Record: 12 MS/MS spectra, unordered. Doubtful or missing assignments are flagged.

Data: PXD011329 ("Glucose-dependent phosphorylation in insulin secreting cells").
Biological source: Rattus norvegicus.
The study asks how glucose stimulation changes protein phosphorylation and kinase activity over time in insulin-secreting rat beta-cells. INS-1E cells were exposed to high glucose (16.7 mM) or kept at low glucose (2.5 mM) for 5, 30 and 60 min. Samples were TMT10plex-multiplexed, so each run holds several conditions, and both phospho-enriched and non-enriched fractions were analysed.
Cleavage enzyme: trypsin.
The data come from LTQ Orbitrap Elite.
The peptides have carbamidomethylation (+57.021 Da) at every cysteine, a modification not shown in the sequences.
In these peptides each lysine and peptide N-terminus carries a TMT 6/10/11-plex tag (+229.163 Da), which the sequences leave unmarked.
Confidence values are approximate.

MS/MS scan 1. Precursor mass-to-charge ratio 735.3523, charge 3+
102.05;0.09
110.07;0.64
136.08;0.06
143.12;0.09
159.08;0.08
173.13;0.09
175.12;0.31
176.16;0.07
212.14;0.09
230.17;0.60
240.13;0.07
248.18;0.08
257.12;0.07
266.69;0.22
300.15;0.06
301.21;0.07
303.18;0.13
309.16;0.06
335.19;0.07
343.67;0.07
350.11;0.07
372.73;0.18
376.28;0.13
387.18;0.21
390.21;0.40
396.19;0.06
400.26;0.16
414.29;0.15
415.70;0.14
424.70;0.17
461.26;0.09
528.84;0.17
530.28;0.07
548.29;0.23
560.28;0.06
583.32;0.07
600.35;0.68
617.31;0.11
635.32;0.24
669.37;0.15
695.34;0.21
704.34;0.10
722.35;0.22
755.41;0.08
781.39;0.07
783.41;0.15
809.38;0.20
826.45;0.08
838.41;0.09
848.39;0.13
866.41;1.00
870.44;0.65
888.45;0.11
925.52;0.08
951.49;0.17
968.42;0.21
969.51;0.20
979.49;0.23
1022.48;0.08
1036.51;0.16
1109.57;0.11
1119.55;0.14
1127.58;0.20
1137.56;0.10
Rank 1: SSGSSSSGLGTVSNS(ph)PISQR
Probability: 99%
Mass error: +1.4 ppm
Order not shown by the fragments: S1-G3, S13-S15, P16-I17
Fragment annotation:
| m/z | ion |
|---|---|
| 159.08 | int(GT) |
| 175.12 | y1+ |
| 230.17 | tag ion |
| 303.18 | y2+ |
| 335.19 | y6-H3PO4++ |
| 390.21 | y3+ |
| 461.26 | b3+ |
| 530.28 | b4-H2O+ |
| 548.29 | b4+ |
| 583.32 | y5-NH3+ |
| 600.35 | y5+ |
| 617.31 | b5-H2O+ |
| 635.32 | b5+ |
| 669.37 | y6-H3PO4+ |
| 704.34 | b6-H2O+ |
| 722.35 | b6+ |
| 781.39 | a7+ |
| 783.41 | y7-H3PO4+ |
| 809.38 | b7+ |
| 838.41 | a8+ |
| 848.39 | b8-H2O+ |
| 866.41 | b8+ |
| 870.44 | y8-H3PO4+ |
| 951.49 | a9+ |
| 968.42 | y8+ |
| 969.51 | y9-H3PO4+ |
| 979.49 | b9+ |
| 1036.51 | b10+ |
| 1109.57 | a11+ |
| 1119.55 | b11-H2O+ |
| 1127.58 | y11-H3PO4+ |
| 1137.56 | b11+ |

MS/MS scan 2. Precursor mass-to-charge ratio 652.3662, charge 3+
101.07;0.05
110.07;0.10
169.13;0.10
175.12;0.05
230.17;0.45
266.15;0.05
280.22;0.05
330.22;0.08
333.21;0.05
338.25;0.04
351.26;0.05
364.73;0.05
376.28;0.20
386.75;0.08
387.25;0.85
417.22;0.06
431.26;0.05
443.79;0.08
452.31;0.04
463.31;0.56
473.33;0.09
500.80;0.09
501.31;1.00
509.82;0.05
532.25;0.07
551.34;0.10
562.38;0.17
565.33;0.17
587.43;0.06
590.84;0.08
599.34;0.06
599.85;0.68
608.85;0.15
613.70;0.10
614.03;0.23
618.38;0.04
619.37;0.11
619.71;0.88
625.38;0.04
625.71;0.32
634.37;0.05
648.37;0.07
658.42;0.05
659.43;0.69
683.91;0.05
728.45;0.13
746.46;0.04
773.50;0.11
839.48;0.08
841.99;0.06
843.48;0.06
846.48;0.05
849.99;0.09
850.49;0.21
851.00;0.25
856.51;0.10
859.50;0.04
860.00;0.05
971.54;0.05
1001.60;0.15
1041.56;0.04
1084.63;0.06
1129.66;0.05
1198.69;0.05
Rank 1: KADIDQS(ph)PVSK
Probability: 99%
Mass error: +1.2 ppm
Order not shown by the fragments: A2-D3
Fragment annotation:
| m/z | ion |
|---|---|
| 101.07 | imm. Q |
| 230.17 | tag ion |
| 330.22 | y4++ |
| 364.73 | y5-H3PO4++ |
| 376.28 | y1+ |
| 387.25 | b3++ |
| 443.79 | b4++ |
| 463.31 | y2+ |
| 501.31 | b5++ |
| 562.38 | y3+ |
| 565.33 | b6++ |
| 587.43 | b1+ |
| 599.85 | b7-H3PO4++ |
| 619.71 | p-H3PO4+++ |
| 648.37 | b8-H3PO4++ |
| 659.43 | y4+ |
| 728.45 | y5-H3PO4+ |
| 773.50 | b3+ |
| 856.51 | y6-H3PO4+ |
| 971.54 | y7-H3PO4+ |
| 1001.60 | b5+ |
| 1084.63 | y8-H3PO4+ |
| 1129.66 | b6+ |
| 1198.69 | b7-H3PO4+ |

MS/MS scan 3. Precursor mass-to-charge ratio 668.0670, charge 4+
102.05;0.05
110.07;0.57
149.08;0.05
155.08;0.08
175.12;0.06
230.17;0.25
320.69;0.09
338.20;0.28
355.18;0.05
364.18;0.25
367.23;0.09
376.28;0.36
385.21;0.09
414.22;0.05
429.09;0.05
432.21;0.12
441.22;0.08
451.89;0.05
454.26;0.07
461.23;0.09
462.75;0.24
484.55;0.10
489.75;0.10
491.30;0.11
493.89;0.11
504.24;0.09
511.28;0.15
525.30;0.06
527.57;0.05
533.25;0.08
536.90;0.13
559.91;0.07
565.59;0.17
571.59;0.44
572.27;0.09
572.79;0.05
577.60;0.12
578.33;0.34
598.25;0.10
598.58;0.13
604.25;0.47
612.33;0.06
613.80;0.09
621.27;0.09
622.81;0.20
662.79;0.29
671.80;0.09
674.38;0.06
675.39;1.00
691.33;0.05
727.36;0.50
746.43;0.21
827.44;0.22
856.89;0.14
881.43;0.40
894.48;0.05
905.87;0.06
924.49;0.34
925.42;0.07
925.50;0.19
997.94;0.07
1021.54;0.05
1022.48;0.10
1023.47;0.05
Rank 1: QRGS(ph)ETGSETHESDLAPSDK
Probability: 95%
Mass error: +0.2 ppm
Order not shown by the fragments: Q1-E9, S13-D14
Fragment annotation:
| m/z | ion |
|---|---|
| 102.05 | imm. E |
| 110.07 | imm. H |
| 230.17 | tag ion |
| 320.69 | b4-H3PO4++ |
| 338.20 | y4++ |
| 376.28 | y1+ |
| 385.21 | b5-H3PO4++ |
| 491.30 | y2+ |
| 493.89 | b11+++ |
| 536.90 | b12+++ |
| 578.33 | y3+ |
| 604.25 | b14+++ |
| 621.27 | b9++ |
| 622.81 | b10-H3PO4++ |
| 662.79 | b10-H2O++ |
| 671.80 | b10++ |
| 675.39 | y4+ |
| 691.33 | b11-H3PO4++ |
| 746.43 | y5+ |
| 856.89 | b14-H3PO4++ |
| 905.87 | b14++ |
| 997.94 | b16++ |

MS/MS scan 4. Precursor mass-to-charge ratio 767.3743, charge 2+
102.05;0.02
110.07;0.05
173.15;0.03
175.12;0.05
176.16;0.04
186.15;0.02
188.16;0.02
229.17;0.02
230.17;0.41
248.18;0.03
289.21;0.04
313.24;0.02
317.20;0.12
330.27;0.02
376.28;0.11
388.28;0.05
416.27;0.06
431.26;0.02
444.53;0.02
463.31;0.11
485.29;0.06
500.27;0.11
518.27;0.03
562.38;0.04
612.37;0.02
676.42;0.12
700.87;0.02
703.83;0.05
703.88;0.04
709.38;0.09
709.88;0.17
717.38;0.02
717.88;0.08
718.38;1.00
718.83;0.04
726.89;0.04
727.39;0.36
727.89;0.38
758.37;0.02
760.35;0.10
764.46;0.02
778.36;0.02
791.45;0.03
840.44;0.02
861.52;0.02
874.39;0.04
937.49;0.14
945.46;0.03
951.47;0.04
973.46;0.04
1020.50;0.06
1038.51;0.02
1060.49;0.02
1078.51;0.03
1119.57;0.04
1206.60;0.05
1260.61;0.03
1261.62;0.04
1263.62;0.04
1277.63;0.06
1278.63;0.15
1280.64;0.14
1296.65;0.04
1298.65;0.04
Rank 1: SVS(ph)CDNVSK
Probability: 99%
Mass error: +1.9 ppm
Order not shown by the fragments: none
Fragment annotation:
| m/z | ion |
|---|---|
| 230.17 | tag ion |
| 289.21 | a1+ |
| 317.20 | b1+ |
| 376.28 | y1+ |
| 388.28 | a2+ |
| 416.27 | b2+ |
| 463.31 | y2+ |
| 485.29 | b3-H3PO4+ |
| 562.38 | y3+ |
| 676.42 | y4+ |
| 718.38 | p-H3PO4++ |
| 758.37 | p-H2O++ |
| 760.35 | b5-H3PO4+ |
| 791.45 | y5+ |
| 874.39 | b6-H3PO4+ |
| 951.47 | y6+ |
| 973.46 | b7-H3PO4+ |
| 1020.50 | y7-H3PO4+ |
| 1060.49 | b8-H3PO4+ |
| 1119.57 | y8-H3PO4+ |

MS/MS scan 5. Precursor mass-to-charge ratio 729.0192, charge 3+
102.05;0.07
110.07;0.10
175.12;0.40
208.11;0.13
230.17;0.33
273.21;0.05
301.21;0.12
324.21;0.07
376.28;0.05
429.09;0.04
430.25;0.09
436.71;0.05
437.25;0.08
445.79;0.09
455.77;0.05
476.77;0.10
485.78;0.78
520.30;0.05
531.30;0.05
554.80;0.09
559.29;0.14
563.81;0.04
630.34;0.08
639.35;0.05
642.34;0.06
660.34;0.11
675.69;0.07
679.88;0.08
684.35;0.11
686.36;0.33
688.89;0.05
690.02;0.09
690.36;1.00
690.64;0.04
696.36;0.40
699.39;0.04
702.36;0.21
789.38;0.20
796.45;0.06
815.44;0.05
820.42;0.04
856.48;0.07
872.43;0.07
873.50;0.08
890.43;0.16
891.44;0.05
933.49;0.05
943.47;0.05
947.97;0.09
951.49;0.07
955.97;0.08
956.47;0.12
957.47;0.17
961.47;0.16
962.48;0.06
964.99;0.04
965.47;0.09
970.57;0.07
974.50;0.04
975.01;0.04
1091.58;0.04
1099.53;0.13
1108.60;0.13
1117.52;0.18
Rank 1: AEETETASS(ph)PPEKDR
Probability: 90%
Runners-up: AEETETAS(ph)SPPEKDR, 5%
The site of the modification is ambiguous.
Mass error: +0.2 ppm
Order not shown by the fragments: S8-S9, P11-E12, K13-D14
Fragment annotation for the leading candidate:
| m/z | ion |
|---|---|
| 102.05 | imm. E |
| 175.12 | y1+ |
| 230.17 | tag ion |
| 273.21 | a1+ |
| 301.21 | b1+ |
| 324.21 | y3++ |
| 430.25 | b2+ |
| 437.25 | y5++ |
| 476.77 | y6-H2O++ |
| 485.78 | y6++ |
| 531.30 | a3+ |
| 559.29 | b3+ |
| 563.81 | y8-H3PO4++ |
| 660.34 | b4+ |
| 696.36 | p-H3PO4+++ |
| 789.38 | b5+ |
| 873.50 | y5+ |
| 890.43 | b6+ |
| 961.47 | b7+ |
| 1117.52 | b9-H3PO4+ |

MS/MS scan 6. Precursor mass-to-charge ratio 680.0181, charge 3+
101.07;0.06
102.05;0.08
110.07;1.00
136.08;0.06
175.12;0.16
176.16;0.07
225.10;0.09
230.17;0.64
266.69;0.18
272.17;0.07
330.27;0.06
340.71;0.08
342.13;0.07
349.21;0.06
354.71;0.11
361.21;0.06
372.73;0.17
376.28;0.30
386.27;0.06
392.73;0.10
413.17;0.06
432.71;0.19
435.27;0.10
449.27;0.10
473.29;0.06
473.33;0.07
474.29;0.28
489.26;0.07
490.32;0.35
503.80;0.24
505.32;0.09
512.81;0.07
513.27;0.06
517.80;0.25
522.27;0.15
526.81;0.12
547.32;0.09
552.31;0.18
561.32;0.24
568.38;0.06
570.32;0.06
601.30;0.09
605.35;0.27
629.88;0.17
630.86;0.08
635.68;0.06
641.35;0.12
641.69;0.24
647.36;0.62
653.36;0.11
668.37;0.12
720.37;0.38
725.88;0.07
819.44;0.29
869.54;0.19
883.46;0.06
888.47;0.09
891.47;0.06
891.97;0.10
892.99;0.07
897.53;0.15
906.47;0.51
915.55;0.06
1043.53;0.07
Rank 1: RLS(ph)ESLHSVDDNK
Probability: 95%
Runners-up: RLSES(ph)LHSVDDNK, 5%
The site of the modification is ambiguous.
Mass error: +1.3 ppm
Order not shown by the fragments: L2-L6
Fragment annotation for the leading candidate:
| m/z | ion |
|---|---|
| 102.05 | imm. E |
| 110.07 | imm. H |
| 225.10 | int(HS) |
| 230.17 | tag ion |
| 349.21 | b4-H3PO4++ |
| 376.28 | y1+ |
| 386.27 | b1+ |
| 392.73 | b5-H3PO4++ |
| 432.71 | b5-H2O++ |
| 449.27 | b6-H3PO4++ |
| 473.29 | y2-NH3+ |
| 489.26 | b6-H2O++ |
| 490.32 | y2+ |
| 513.27 | y7-H2O++ |
| 517.80 | b7-H3PO4++ |
| 522.27 | y7++ |
| 561.32 | b8-H3PO4++ |
| 568.38 | b3-H3PO4+ |
| 601.30 | b8-H2O++ |
| 605.35 | y3+ |
| 647.36 | p-H3PO4+++ |
| 668.37 | b10-H3PO4++ |
| 720.37 | y4+ |
| 725.88 | b11-H3PO4++ |
| 819.44 | y5+ |
| 897.53 | b6-H3PO4+ |
| 906.47 | y6+ |
| 1043.53 | y7+ |

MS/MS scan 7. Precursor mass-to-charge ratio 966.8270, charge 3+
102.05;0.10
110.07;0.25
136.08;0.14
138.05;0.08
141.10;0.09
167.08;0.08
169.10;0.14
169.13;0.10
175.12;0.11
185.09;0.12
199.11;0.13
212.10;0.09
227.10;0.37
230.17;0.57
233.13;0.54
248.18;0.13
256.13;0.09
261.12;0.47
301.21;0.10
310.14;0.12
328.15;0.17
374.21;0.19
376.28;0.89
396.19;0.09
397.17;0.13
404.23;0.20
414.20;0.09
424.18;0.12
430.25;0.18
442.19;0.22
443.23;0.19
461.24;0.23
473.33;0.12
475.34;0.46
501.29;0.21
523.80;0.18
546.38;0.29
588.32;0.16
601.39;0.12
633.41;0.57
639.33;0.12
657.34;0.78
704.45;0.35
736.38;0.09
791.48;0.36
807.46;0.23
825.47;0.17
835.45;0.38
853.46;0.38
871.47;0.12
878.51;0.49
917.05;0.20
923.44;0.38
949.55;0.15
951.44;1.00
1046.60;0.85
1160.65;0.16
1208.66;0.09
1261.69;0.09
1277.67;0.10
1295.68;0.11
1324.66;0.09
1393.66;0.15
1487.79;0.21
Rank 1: AEASS(ph)PVPYLSPETNPASSASAVK
Probability: 98%
Mass error: +4.4 ppm
Order not shown by the fragments: S5-V7, P8-S11, P12-E13
Fragment annotation:
| m/z | ion |
|---|---|
| 102.05 | imm. E |
| 136.08 | imm. Y |
| 141.10 | int(PA-CO) |
| 167.08 | int(SP-H2O) |
| 169.10 | int(PA) |
| 185.09 | int(SP) |
| 199.11 | int(PE-CO) |
| 212.10 | int(NP) |
| 227.10 | int(PE) |
| 230.17 | tag ion |
| 233.13 | int(PY-CO) |
| 256.13 | int(PAS) |
| 261.12 | int(PY) |
| 301.21 | b1+ |
| 310.14 | int(PET-H2O) |
| 328.15 | int(PET) |
| 374.21 | int(PYL) |
| 376.28 | y1+ |
| 414.20 | int(PASSA) |
| 430.25 | b2+ |
| 442.19 | int(PETN) |
| 461.24 | int(PYLS) |
| 475.34 | y2+ |
| 501.29 | b3+ |
| 523.80 | y9++ |
| 546.38 | y3+ |
| 588.32 | b4+ |
| 633.41 | y4+ |
| 657.34 | b5-H3PO4+ |
| 704.45 | y5+ |
| 791.48 | y6+ |
| 835.45 | y15-H2O++ |
| 853.46 | b7-H3PO4+ |
| 878.51 | y7+ |
| 923.44 | a7+ |
| 949.55 | y8+ |
| 951.44 | b7+ |
| 1046.60 | y9+ |
| 1160.65 | y10+ |
| 1261.69 | y11+ |
| 1393.66 | b11-H2O+ |
| 1487.79 | y13+ |

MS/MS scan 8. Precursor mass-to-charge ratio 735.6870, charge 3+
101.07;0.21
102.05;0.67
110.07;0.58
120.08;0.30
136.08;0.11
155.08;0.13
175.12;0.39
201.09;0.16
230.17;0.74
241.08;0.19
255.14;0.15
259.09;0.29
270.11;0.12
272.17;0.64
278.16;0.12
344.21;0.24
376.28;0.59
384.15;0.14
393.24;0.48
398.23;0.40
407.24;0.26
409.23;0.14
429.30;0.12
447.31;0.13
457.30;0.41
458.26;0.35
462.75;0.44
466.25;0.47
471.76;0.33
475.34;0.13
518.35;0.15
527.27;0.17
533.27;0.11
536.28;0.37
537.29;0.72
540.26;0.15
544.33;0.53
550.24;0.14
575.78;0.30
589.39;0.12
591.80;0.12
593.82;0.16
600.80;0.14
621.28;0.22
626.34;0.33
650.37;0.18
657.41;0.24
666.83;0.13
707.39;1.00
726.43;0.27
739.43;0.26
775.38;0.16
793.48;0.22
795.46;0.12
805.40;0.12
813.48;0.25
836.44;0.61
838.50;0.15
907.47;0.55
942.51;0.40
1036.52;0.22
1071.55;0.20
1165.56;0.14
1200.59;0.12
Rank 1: NISLS(ph)SEEEAEGLAGHPR
Probability: 70%
Runners-up: NISLSS(ph)EEEAEGLAGHPR, 30%
The site of the modification is ambiguous.
Fragment annotation for the leading candidate:
| m/z | ion |
|---|---|
| 102.05 | imm. E |
| 110.07 | imm. H |
| 175.12 | y1+ |
| 201.09 | int(EA) |
| 230.17 | tag ion |
| 241.08 | int(EE-H2O) |
| 255.14 | y2-NH3+ |
| 259.09 | int(EE) |
| 272.17 | y2+ |
| 344.21 | b1+ |
| 409.23 | y3+ |
| 429.30 | a2+ |
| 457.30 | b2+ |
| 466.25 | y4+ |
| 537.29 | y5+ |
| 544.33 | b3+ |
| 650.37 | y6+ |
| 657.41 | b4+ |
| 707.39 | y7+ |
| 726.43 | b5-H3PO4+ |
| 836.44 | y8+ |
| 907.47 | y9+ |
| 942.51 | b7-H3PO4+ |
| 1036.52 | y10+ |
| 1071.55 | b8-H3PO4+ |
| 1165.56 | y11+ |
| 1200.59 | b9-H3PO4+ |

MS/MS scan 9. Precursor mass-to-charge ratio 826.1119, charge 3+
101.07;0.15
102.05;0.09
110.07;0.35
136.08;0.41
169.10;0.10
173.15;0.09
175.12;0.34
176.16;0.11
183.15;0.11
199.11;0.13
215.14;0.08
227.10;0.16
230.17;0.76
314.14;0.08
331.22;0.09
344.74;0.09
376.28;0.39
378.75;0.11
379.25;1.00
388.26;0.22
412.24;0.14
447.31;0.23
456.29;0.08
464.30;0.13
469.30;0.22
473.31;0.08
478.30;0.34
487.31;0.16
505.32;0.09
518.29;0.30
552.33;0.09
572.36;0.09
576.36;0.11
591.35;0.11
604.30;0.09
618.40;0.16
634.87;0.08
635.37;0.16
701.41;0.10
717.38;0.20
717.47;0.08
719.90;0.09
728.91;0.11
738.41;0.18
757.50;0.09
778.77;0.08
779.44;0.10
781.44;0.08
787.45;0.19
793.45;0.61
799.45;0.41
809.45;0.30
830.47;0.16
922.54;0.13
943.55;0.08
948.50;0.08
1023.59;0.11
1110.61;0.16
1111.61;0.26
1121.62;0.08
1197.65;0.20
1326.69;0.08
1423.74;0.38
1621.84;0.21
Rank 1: TKS(ph)PTPESSTIASYVTLR
Probability: 98%
Mass error: +4.5 ppm
Order not shown by the fragments: P4-T5, S13-L17
Fragment annotation:
| m/z | ion |
|---|---|
| 102.05 | imm. E |
| 136.08 | imm. Y |
| 175.12 | y1+ |
| 199.11 | int(PT) |
| 215.14 | int(TI) |
| 227.10 | int(PE) |
| 230.17 | tag ion |
| 314.14 | int(PES) |
| 331.22 | b1+ |
| 344.74 | b2++ |
| 379.25 | b3-H3PO4++ |
| 478.30 | b5-H3PO4++ |
| 518.29 | b5-H2O++ |
| 591.35 | b7-H3PO4++ |
| 634.87 | b8-H3PO4++ |
| 728.91 | b10-H3PO4++ |
| 738.41 | y6+ |
| 757.50 | b3-H3PO4+ |
| 793.45 | p-H3PO4+++ |
| 809.45 | y7+ |
| 922.54 | y8+ |
| 1023.59 | y9+ |
| 1110.61 | y10+ |
| 1197.65 | y11+ |
| 1326.69 | y12+ |
| 1423.74 | y13+ |
| 1621.84 | y15+ |

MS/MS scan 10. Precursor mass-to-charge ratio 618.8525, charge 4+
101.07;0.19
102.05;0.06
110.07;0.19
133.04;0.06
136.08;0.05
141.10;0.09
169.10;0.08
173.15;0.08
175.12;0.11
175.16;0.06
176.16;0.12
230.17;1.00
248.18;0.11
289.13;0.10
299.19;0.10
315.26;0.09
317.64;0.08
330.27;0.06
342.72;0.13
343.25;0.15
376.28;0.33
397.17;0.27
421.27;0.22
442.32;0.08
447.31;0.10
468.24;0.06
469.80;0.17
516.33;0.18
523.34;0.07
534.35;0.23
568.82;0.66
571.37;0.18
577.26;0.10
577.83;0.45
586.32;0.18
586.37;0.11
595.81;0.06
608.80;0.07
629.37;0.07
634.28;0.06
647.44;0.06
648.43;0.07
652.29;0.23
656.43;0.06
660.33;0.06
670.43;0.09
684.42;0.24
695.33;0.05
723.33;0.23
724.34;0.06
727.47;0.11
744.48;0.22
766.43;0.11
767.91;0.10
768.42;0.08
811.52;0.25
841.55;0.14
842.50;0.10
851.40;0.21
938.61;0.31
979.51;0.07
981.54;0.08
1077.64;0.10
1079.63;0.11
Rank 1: S(ph)PTGAQPASAKPPPLSAK
Probability: 99%
Mass error: +2.1 ppm
Order not shown by the fragments: P2-G4, Q6-A10, P14-L15
Fragment annotation:
| m/z | ion |
|---|---|
| 101.07 | imm. Q |
| 230.17 | tag ion |
| 376.28 | y1+ |
| 397.17 | b1+ |
| 421.27 | y6++ |
| 447.31 | y2+ |
| 469.80 | y7++ |
| 516.33 | y3-H2O+ |
| 534.35 | y3+ |
| 577.26 | b3-H2O+ |
| 634.28 | b4-H2O+ |
| 648.43 | y8++ |
| 652.29 | b4+ |
| 684.42 | int(PASAK) |
| 695.33 | a5+ |
| 723.33 | b5+ |
| 744.48 | y5+ |
| 767.91 | b11++ |

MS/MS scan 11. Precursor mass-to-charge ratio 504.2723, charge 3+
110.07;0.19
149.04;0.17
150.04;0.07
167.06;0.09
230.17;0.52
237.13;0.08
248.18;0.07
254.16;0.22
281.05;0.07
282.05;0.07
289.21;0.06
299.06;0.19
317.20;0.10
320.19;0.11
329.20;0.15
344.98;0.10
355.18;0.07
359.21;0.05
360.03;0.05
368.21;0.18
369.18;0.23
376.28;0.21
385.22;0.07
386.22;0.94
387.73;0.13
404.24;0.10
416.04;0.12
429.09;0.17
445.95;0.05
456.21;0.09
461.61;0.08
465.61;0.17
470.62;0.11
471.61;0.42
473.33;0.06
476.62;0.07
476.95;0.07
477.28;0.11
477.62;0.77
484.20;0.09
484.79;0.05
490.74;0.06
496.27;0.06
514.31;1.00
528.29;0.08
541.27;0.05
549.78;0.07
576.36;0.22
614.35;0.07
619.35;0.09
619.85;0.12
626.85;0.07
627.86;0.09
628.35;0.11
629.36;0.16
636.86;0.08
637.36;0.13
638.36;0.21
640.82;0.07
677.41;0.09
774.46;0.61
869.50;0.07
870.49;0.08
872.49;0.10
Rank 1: SS(ph)PRPTAEK
Probability: 99%
Mass error: -0.5 ppm
Order not shown by the fragments: P3-R4, A7-E8
Fragment annotation:
| m/z | ion |
|---|---|
| 230.17 | tag ion |
| 254.16 | int(PR) |
| 289.21 | a1+ |
| 317.20 | b1+ |
| 320.19 | b4-H3PO4++ |
| 369.18 | b4++ |
| 376.28 | y1+ |
| 386.22 | b2-H3PO4+ |
| 387.73 | y5++ |
| 456.21 | a2+ |
| 471.61 | p-H3PO4+++ |
| 484.20 | b2+ |
| 514.31 | y7++ |
| 576.36 | y3+ |
| 677.41 | y4+ |
| 774.46 | y5+ |

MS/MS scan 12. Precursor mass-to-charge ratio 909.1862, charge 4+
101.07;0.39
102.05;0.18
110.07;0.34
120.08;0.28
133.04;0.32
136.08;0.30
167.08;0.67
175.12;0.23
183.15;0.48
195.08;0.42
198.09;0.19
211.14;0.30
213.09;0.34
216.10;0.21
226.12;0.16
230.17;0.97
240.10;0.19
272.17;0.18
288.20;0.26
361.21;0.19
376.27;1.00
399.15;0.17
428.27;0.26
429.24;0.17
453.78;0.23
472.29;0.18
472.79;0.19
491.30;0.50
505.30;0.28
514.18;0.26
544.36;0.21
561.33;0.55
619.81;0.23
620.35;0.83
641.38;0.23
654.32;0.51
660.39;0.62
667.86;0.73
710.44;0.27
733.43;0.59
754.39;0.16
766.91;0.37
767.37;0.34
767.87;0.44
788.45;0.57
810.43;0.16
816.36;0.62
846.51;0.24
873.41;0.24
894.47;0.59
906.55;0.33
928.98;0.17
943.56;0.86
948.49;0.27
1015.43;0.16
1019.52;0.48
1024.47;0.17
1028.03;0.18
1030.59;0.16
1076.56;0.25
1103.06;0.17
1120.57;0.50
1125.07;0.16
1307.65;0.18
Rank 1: MLSVQCATPS(ph)PPTS(ph)PASPTPPVNPLSSDRPR
Probability: 95%
Mass error: +5.1 ppm
Order not shown by the fragments: L2-S3, P9-S14, P15-A16, P18-T19, P20-D28
Fragment annotation:
| m/z | ion |
|---|---|
| 101.07 | imm. Q |
| 133.04 | imm. C(cam) |
| 175.12 | y1+ |
| 230.17 | tag ion |
| 272.17 | y2+ |
| 361.21 | b1+ |
| 428.27 | y3+ |
| 561.33 | b3+ |
| 660.39 | b4+ |
| 667.86 | y12++ |
| 766.91 | y14++ |
| 788.45 | b5+ |
| 810.43 | y15++ |
| 894.47 | y17++ |
| 928.98 | y18-H3PO4++ |
| 948.49 | b6+ |
| 1019.52 | b7+ |
| 1028.03 | y20-H3PO4++ |
| 1076.56 | y21-H3PO4++ |
| 1120.57 | b8+ |